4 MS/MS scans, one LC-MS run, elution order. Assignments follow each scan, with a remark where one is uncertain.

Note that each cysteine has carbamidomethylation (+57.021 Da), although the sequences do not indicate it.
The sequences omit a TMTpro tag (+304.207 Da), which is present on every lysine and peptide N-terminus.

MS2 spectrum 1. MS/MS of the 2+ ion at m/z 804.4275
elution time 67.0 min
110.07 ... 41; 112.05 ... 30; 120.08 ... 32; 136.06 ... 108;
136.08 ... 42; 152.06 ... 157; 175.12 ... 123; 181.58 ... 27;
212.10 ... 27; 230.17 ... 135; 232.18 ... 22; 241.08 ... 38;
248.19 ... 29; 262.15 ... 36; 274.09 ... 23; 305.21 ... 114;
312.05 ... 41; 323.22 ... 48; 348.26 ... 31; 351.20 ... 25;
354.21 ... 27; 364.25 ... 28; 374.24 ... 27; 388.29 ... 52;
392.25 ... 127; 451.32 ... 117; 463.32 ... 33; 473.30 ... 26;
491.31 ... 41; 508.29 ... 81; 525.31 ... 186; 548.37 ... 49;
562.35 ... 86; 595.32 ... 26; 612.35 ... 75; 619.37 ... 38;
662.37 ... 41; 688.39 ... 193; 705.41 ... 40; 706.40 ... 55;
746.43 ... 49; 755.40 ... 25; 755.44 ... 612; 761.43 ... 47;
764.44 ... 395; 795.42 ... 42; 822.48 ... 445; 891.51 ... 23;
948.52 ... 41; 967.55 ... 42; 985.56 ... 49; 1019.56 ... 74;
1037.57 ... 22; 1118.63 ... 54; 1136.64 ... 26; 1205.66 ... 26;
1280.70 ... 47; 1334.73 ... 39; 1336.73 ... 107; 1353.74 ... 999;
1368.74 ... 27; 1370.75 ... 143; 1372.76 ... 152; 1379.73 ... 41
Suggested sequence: SVAGS(ph)PLSPGPVR
P(correct): 99%
Theoretical neutral mass: 1606.8405 Da
Assignments:
110.07 ... 41 (unassigned); 112.05 ... 30 (unassigned); 120.08 ... 32 (unassigned); 136.06 ... 108 (unassigned);
136.08 ... 42 (unassigned); 152.06 ... 157 (unassigned); 175.12 ... 123 (y1+); 181.58 ... 27 (unassigned);
212.10 ... 27 (unassigned); 230.17 ... 135 (unassigned); 232.18 ... 22 (unassigned); 241.08 ... 38 (unassigned);
248.19 ... 29 (unassigned); 262.15 ... 36 (unassigned); 274.09 ... 23 (unassigned); 305.21 ... 114 (tag ion);
312.05 ... 41 (unassigned); 323.22 ... 48 (unassigned); 348.26 ... 31 (unassigned); 351.20 ... 25 (int(PGPV));
354.21 ... 27 (y3-NH3+); 364.25 ... 28 (a1+); 374.24 ... 27 (unassigned); 388.29 ... 52 (unassigned);
392.25 ... 127 (b1+); 451.32 ... 117 (unassigned); 463.32 ... 33 (a2+); 473.30 ... 26 (b2-H2O+);
491.31 ... 41 (b2+); 508.29 ... 81 (y5-NH3+); 525.31 ... 186 (y5+); 548.37 ... 49 (unassigned);
562.35 ... 86 (b3+); 595.32 ... 26 (y6-NH3+); 612.35 ... 75 (y6+); 619.37 ... 38 (b4+);
662.37 ... 41 (unassigned); 688.39 ... 193 (b5-H3PO4+); 705.41 ... 40 (unassigned); 706.40 ... 55 (unassigned);
746.43 ... 49 (unassigned); 755.40 ... 25 (unassigned); 755.44 ... 612 (precursor-H3PO4++); 761.43 ... 47 (unassigned);
764.44 ... 395 (unassigned); 795.42 ... 42 (precursor-H2O++); 822.48 ... 445 (y8+); 891.51 ... 23 (y9-H3PO4+);
948.52 ... 41 (y10-H3PO4+); 967.55 ... 42 (unassigned); 985.56 ... 49 (b8-H3PO4+); 1019.56 ... 74 (y11-H3PO4+);
1037.57 ... 22 (unassigned); 1118.63 ... 54 (y12-H3PO4+); 1136.64 ... 26 (unassigned); 1205.66 ... 26 (unassigned);
1280.70 ... 47 (unassigned); 1334.73 ... 39 (unassigned); 1336.73 ... 107 (unassigned); 1353.74 ... 999 (unassigned);
1368.74 ... 27 (unassigned); 1370.75 ... 143 (unassigned); 1372.76 ... 152 (unassigned); 1379.73 ... 41 (unassigned)

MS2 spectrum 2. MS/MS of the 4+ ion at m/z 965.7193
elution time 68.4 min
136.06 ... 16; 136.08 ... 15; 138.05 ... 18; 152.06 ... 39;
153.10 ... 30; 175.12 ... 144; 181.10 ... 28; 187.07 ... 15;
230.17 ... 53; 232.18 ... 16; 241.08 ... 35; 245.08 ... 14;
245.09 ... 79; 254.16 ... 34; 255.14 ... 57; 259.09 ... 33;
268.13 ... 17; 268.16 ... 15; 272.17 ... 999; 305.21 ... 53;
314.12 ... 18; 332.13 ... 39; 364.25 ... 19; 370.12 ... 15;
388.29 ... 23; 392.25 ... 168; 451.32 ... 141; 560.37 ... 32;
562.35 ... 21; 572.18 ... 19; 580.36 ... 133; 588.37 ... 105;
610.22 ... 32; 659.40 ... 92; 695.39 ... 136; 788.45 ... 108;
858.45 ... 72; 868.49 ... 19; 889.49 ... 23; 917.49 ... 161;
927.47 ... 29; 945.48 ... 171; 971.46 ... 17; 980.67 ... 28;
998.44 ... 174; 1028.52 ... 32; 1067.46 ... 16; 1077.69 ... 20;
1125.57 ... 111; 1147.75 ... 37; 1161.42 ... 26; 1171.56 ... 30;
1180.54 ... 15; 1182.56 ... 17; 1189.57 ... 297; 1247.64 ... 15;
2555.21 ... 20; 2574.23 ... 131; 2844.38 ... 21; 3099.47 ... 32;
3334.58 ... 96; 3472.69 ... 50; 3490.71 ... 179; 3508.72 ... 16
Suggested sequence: SPVAEEPGGSGSNSSETKLS(ph)PREEEELDPR picked at isotope +1
P(correct): 40%
Other candidates: SPVAEEPGGS(ph)GSNSSETKLSPREEEELDPR picked at isotope +1 15%; SPVAEEPGGSGS(ph)NSSETKLSPREEEELDPR picked at isotope +1 10%; SPVAEEPGGSGSNS(ph)SETKLSPREEEELDPR picked at isotope +1 10%
Too few site-determining ions to place the modification firmly.
Assignments (top candidate):
136.06 ... 16 (unassigned); 136.08 ... 15 (unassigned); 138.05 ... 18 (unassigned); 152.06 ... 39 (unassigned);
153.10 ... 30 (unassigned); 175.12 ... 144 (y1+); 181.10 ... 28 (unassigned); 187.07 ... 15 (unassigned);
230.17 ... 53 (unassigned); 232.18 ... 16 (unassigned); 241.08 ... 35 (int(EE-H2O)); 245.08 ... 14 (unassigned);
245.09 ... 79 (unassigned); 254.16 ... 34 (y2-H2O+); 255.14 ... 57 (y2-NH3+); 259.09 ... 33 (int(EE));
268.13 ... 17 (unassigned); 268.16 ... 15 (int(PVA)); 272.17 ... 999 (y2+); 305.21 ... 53 (tag ion);
314.12 ... 18 (unassigned); 332.13 ... 39 (unassigned); 364.25 ... 19 (a1+); 370.12 ... 15 (unassigned);
388.29 ... 23 (unassigned); 392.25 ... 168 (b1+); 451.32 ... 141 (unassigned); 560.37 ... 32 (a3+);
562.35 ... 21 (unassigned); 572.18 ... 19 (unassigned); 580.36 ... 133 (unassigned); 588.37 ... 105 (b3+);
610.22 ... 32 (unassigned); 659.40 ... 92 (b4+); 695.39 ... 136 (unassigned); 788.45 ... 108 (b5+);
858.45 ... 72 (unassigned); 868.49 ... 19 (unassigned); 889.49 ... 23 (a6+); 917.49 ... 161 (b6+);
927.47 ... 29 (unassigned); 945.48 ... 171 (unassigned); 971.46 ... 17 (unassigned); 980.67 ... 28 (unassigned);
998.44 ... 174 (y8-H2O+); 1028.52 ... 32 (unassigned); 1067.46 ... 16 (unassigned); 1077.69 ... 20 (unassigned);
1125.57 ... 111 (unassigned); 1147.75 ... 37 (unassigned); 1161.42 ... 26 (unassigned); 1171.56 ... 30 (unassigned);
1180.54 ... 15 (unassigned); 1182.56 ... 17 (unassigned); 1189.57 ... 297 (unassigned); 1247.64 ... 15 (unassigned);
2555.21 ... 20 (unassigned); 2574.23 ... 131 (unassigned); 2844.38 ... 21 (y24-H3PO4+); 3099.47 ... 32 (unassigned);
3334.58 ... 96 (unassigned); 3472.69 ... 50 (unassigned); 3490.71 ... 179 (unassigned); 3508.72 ... 16 (unassigned)

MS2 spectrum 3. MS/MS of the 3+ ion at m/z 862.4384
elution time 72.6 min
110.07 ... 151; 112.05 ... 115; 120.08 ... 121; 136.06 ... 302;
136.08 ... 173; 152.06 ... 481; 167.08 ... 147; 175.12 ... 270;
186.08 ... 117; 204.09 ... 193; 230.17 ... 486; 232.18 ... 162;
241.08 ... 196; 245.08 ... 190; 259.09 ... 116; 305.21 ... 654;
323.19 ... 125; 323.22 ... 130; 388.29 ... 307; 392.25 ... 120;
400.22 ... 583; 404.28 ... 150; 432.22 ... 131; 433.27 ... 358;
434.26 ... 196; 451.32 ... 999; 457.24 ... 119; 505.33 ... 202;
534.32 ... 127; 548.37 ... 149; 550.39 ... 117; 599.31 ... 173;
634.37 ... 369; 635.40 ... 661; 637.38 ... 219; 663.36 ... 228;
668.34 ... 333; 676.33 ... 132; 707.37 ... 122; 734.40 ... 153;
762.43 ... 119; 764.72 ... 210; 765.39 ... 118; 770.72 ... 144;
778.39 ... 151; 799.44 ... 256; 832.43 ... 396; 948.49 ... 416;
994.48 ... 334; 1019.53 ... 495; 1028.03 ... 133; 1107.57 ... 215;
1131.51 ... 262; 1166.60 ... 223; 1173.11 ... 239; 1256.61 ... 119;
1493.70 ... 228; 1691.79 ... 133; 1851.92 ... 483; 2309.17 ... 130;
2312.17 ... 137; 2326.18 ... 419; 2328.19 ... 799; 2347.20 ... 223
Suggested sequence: QTEAEMLYGSTPRT(ph)PSK picked at isotope +1
P(correct): 55%
Other candidates: QTEAEMLY(ph)GSTPRTPSK picked at isotope +1 15%; QTEAEMLYGS(ph)TPRTPSK picked at isotope +1 10%; QTEAEMLYGST(ph)PRTPSK picked at isotope +1 5%
Too few site-determining ions to place the modification firmly.
Assignments (top candidate):
110.07 ... 151 (unassigned); 112.05 ... 115 (unassigned); 120.08 ... 121 (unassigned); 136.06 ... 302 (unassigned);
136.08 ... 173 (imm(Y)); 152.06 ... 481 (unassigned); 167.08 ... 147 (unassigned); 175.12 ... 270 (unassigned);
186.08 ... 117 (unassigned); 204.09 ... 193 (unassigned); 230.17 ... 486 (unassigned); 232.18 ... 162 (unassigned);
241.08 ... 196 (unassigned); 245.08 ... 190 (unassigned); 259.09 ... 116 (unassigned); 305.21 ... 654 (tag ion);
323.19 ... 125 (unassigned); 323.22 ... 130 (unassigned); 388.29 ... 307 (unassigned); 392.25 ... 120 (unassigned);
400.22 ... 583 (unassigned); 404.28 ... 150 (unassigned); 432.22 ... 131 (unassigned); 433.27 ... 358 (b1+);
434.26 ... 196 (unassigned); 451.32 ... 999 (y1+); 457.24 ... 119 (unassigned); 505.33 ... 202 (unassigned);
534.32 ... 127 (b2+); 548.37 ... 149 (unassigned); 550.39 ... 117 (unassigned); 599.31 ... 173 (unassigned);
634.37 ... 369 (unassigned); 635.40 ... 661 (y3+); 637.38 ... 219 (unassigned); 663.36 ... 228 (b3+);
668.34 ... 333 (unassigned); 676.33 ... 132 (unassigned); 707.37 ... 122 (unassigned); 734.40 ... 153 (b4+);
762.43 ... 119 (unassigned); 764.72 ... 210 (unassigned); 765.39 ... 118 (unassigned); 770.72 ... 144 (unassigned);
778.39 ... 151 (unassigned); 799.44 ... 256 (unassigned); 832.43 ... 396 (unassigned); 948.49 ... 416 (unassigned);
994.48 ... 334 (b6+); 1019.53 ... 495 (unassigned); 1028.03 ... 133 (unassigned); 1107.57 ... 215 (b7+);
1131.51 ... 262 (unassigned); 1166.60 ... 223 (unassigned); 1173.11 ... 239 (unassigned); 1256.61 ... 119 (unassigned);
1493.70 ... 228 (unassigned); 1691.79 ... 133 (unassigned); 1851.92 ... 483 (b14-H3PO4+); 2309.17 ... 130 (unassigned);
2312.17 ... 137 (unassigned); 2326.18 ... 419 (unassigned); 2328.19 ... 799 (unassigned); 2347.20 ... 223 (unassigned)

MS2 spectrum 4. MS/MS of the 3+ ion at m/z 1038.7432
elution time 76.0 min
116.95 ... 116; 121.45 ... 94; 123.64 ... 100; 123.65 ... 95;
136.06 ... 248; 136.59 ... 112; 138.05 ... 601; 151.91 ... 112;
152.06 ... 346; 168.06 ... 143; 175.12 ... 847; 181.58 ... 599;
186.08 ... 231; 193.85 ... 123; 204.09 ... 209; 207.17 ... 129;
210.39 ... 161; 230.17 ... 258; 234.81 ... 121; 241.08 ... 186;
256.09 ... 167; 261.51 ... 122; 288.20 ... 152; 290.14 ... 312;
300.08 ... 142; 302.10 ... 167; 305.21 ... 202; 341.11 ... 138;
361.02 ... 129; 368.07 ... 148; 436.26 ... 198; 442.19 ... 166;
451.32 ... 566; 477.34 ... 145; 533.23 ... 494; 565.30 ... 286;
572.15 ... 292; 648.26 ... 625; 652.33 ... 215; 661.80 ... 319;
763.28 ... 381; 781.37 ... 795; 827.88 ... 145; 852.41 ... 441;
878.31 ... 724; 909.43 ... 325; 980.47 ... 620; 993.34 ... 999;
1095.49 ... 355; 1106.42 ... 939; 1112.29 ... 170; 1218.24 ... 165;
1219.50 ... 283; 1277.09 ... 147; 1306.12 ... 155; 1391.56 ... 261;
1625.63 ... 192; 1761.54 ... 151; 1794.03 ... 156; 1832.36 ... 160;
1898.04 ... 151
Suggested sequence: M(ox)ES(ph)EAGADDSAEEGDLLDDDDNEDR picked at isotope +1
P(correct): 85%
Theoretical neutral mass: 3112.1784 Da
Assignments:
116.95 ... 116 (unassigned); 121.45 ... 94 (unassigned); 123.64 ... 100 (unassigned); 123.65 ... 95 (unassigned);
136.06 ... 248 (unassigned); 136.59 ... 112 (unassigned); 138.05 ... 601 (unassigned); 151.91 ... 112 (unassigned);
152.06 ... 346 (unassigned); 168.06 ... 143 (unassigned); 175.12 ... 847 (y1+); 181.58 ... 599 (unassigned);
186.08 ... 231 (unassigned); 193.85 ... 123 (unassigned); 204.09 ... 209 (unassigned); 207.17 ... 129 (unassigned);
210.39 ... 161 (unassigned); 230.17 ... 258 (unassigned); 234.81 ... 121 (unassigned); 241.08 ... 186 (unassigned);
256.09 ... 167 (unassigned); 261.51 ... 122 (unassigned); 288.20 ... 152 (unassigned); 290.14 ... 312 (y2+);
300.08 ... 142 (unassigned); 302.10 ... 167 (int(ADD)); 305.21 ... 202 (tag ion); 341.11 ... 138 (unassigned);
361.02 ... 129 (unassigned); 368.07 ... 148 (unassigned); 436.26 ... 198 (unassigned); 442.19 ... 166 (unassigned);
451.32 ... 566 (unassigned); 477.34 ... 145 (unassigned); 533.23 ... 494 (y4+); 565.30 ... 286 (unassigned);
572.15 ... 292 (unassigned); 648.26 ... 625 (y5+); 652.33 ... 215 (unassigned); 661.80 ... 319 (unassigned);
763.28 ... 381 (y6+); 781.37 ... 795 (unassigned); 827.88 ... 145 (unassigned); 852.41 ... 441 (unassigned);
878.31 ... 724 (y7+); 909.43 ... 325 (unassigned); 980.47 ... 620 (unassigned); 993.34 ... 999 (y8+);
1095.49 ... 355 (unassigned); 1106.42 ... 939 (y9+); 1112.29 ... 170 (unassigned); 1218.24 ... 165 (unassigned);
1219.50 ... 283 (y10+); 1277.09 ... 147 (unassigned); 1306.12 ... 155 (unassigned); 1391.56 ... 261 (y12+);
1625.63 ... 192 (unassigned); 1761.54 ... 151 (unassigned); 1794.03 ... 156 (unassigned); 1832.36 ... 160 (unassigned);
1898.04 ... 151 (unassigned)

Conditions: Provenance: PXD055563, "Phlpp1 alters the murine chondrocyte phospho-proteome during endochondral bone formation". The origin of the sample is Mus musculus. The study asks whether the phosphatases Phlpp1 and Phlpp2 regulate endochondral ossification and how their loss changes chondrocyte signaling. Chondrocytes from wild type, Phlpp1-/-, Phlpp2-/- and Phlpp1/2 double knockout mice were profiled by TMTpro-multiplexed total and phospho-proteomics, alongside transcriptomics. The sample: material: chondrocytes; extract: phosphopeptide enriched (Fe-NTA); fraction: 07. The peptides come from proteins digested with trypsin. The instrument in this experiment was Orbitrap Fusion Lumos.